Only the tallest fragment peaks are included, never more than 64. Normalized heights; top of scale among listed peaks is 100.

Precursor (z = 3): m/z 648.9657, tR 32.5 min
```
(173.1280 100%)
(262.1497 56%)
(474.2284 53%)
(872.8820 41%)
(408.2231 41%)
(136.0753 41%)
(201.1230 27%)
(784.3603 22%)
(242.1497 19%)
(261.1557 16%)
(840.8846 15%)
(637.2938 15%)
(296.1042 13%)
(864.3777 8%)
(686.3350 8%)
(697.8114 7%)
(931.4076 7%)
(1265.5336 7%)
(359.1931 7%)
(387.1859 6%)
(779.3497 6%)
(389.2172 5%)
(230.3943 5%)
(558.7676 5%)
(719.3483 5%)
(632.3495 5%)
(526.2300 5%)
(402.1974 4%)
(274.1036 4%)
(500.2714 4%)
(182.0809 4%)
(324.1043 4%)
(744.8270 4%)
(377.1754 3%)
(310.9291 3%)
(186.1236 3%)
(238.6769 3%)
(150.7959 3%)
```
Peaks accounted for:
262.1497,y(2)
377.1754,y(3)
474.2284,y(4)
637.2938,y(5)
784.3603,y(6)
931.4076,y(7)
1265.5336,y(10)
872.8820,y(14)(2+)
201.1230,b(2)
840.8846,y(14)-64(2+)
864.3777,y(14)-17(2+)
173.1280,a(2)
136.0753,immonium Y
Best candidate: SLSTYKNGYM[Oxidation]FYPDSR (confident)
Modifications: oxidation on M10; Mass error: +1.5 ppm; Bonds covered: 8 of 15; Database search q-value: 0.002; Observed mass: 1943.875 Da; Order not fixed by the main ion series: S1-L2, S3-K6, N7-Y9, S15-R16

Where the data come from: Fragmentation used: HCD.